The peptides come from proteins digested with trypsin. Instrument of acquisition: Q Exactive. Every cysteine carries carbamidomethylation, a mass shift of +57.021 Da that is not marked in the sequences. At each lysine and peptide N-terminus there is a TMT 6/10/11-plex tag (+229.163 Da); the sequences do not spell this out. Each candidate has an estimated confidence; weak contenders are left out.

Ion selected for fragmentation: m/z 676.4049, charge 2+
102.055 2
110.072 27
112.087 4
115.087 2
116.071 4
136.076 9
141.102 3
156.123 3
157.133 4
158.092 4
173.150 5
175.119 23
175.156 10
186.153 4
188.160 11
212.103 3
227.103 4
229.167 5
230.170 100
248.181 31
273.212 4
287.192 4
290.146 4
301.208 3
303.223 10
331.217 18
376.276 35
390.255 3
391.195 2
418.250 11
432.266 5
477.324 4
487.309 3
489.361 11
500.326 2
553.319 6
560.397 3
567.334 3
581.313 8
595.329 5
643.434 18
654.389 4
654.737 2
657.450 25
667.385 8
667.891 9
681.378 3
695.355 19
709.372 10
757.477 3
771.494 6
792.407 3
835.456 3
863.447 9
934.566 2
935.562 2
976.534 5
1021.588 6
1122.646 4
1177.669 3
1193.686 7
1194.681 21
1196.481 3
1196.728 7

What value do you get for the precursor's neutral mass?
Multiplying (m/z − 1.00728) by 2 gives a neutral mass of 1350.795 Da.

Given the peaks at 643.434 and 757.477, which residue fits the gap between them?
Here the gap is 114.043, a match for asparagine (N) with its residue mass of 114.043.

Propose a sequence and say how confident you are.
TTYNPGLK
Certainty: confident, 99%
Alternatives: n/a

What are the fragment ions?
376.276  y1
489.361  y2
643.434  y4
757.477  y5
1021.588  y7
331.217  b1
432.266  b2
595.329  b3
709.372  b4
863.447  b6
976.534  b7
303.223  a1
567.334  a3
681.378  a4
835.456  a6
667.891  prec-NH3(2+)
136.076  imm(Y)
230.170  whole tag

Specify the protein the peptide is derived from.
Ig heavy chain variable region (A0A6B9SF17), residues 57 to 64.